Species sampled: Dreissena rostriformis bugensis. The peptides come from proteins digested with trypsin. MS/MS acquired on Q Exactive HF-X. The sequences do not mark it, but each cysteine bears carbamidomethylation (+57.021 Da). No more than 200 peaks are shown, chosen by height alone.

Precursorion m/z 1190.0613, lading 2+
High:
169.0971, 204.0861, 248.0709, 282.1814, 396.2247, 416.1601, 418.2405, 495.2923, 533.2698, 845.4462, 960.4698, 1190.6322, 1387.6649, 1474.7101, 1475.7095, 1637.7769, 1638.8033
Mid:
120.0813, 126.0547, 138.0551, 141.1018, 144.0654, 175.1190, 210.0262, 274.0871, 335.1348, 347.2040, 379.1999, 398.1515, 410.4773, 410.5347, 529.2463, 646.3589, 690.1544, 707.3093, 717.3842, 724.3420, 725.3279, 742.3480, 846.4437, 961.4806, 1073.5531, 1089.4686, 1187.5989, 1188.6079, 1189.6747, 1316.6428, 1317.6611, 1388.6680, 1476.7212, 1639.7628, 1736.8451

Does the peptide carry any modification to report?
Modifications to report: none.

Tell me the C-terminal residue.
R = arginine.

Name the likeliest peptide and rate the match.
SCPAINVYSAENLDQALDAATR 0.99

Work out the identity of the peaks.
141.1018 = internal PA-28; 169.0971 = internal PA; 175.1190 = y1; 248.0709 = b2; 282.1814 = internal PAI; 347.2040 = y3; 396.2247 = internal PAIN; 398.1515 = b4-18; 416.1601 = b4; 418.2405 = y4; 495.2923 = internal PAINV; 529.2463 = b5; 533.2698 = y5; 646.3589 = y6; 717.3842 = y7; 724.3420 = b7-18; 725.3279 = b7-17; 742.3480 = b7; 845.4462 = y8; 846.4437 = y8 isotope; 960.4698 = y9; 961.4806 = y9 isotope; 1073.5531 = y10; 1187.5989 = y11; 1188.6079 = y11 isotope; 1316.6428 = y12; 1387.6649 = y13; 1388.6680 = y13 isotope; 1474.7101 = y14; 1475.7095 = y14 isotope; 1476.7212 = y14 2nd isotope; 1637.7769 = y15; 1736.8451 = y16